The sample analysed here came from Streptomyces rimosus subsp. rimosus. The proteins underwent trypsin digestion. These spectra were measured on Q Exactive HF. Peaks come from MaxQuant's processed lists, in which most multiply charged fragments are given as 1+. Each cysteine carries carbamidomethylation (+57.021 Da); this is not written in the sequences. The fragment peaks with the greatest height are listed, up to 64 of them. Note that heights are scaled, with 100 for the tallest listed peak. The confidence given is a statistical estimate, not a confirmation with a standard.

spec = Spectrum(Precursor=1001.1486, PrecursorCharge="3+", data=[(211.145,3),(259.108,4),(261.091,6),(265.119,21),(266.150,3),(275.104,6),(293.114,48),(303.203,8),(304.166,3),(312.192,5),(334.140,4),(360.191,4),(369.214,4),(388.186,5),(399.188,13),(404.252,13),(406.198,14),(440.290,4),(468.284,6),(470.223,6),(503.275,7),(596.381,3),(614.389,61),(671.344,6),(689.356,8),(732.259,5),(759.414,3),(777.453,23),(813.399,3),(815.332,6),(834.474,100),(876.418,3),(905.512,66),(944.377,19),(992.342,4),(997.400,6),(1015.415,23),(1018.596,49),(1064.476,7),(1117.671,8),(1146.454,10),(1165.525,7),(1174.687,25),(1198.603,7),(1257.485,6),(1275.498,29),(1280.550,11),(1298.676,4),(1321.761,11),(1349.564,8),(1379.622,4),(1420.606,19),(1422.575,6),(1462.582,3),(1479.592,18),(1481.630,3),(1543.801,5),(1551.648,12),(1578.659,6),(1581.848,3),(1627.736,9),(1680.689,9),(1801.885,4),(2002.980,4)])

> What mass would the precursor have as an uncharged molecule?
Using (m/z − 1.00728) × 3, the mass is 3000.424 Da.

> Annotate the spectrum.
211.145 (IP internal) | 261.091 (ME internal) | 265.119 (a2) | 275.104 (b2-H2O) | 293.114 (b2) | 303.203 (y3) | 304.166 (FGV internal) | 312.192 (PLT internal) | 334.140 (EFG internal) | 369.214 (PLTG internal) | 388.186 (b3-H2O) | 399.188 (PSVD internal) | 404.252 (y4) | 406.198 (b3) | 468.284 (PLTGV internal) | 470.223 (PSVDA internal) | 596.381 (y6-H2O) | 614.389 (y6) | 671.344 (b6-H2O) | 689.356 (b6) | 777.453 (y7) | 834.474 (y8) | 905.512 (y9) | 1018.596 (y10) | 1117.671 (y11) | 1174.687 (y12) | 1321.761 (y13) | 1349.564 (b12) | 1420.606 (b13) | 1551.648 (b14) | 1581.848 (y15) | 1680.689 (b15)

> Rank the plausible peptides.
EYIPSVDAGCQEAMEFGVLAGYPLTGVK (prob. 99%)

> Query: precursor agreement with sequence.
Calculated m/z 1001.1489 implies an error of -0.3 ppm.

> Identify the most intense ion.
m/z 834.474: y8, the last 8 residues (GYPLTGVK), charge 1+.

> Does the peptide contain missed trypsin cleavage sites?
The peptide contains none.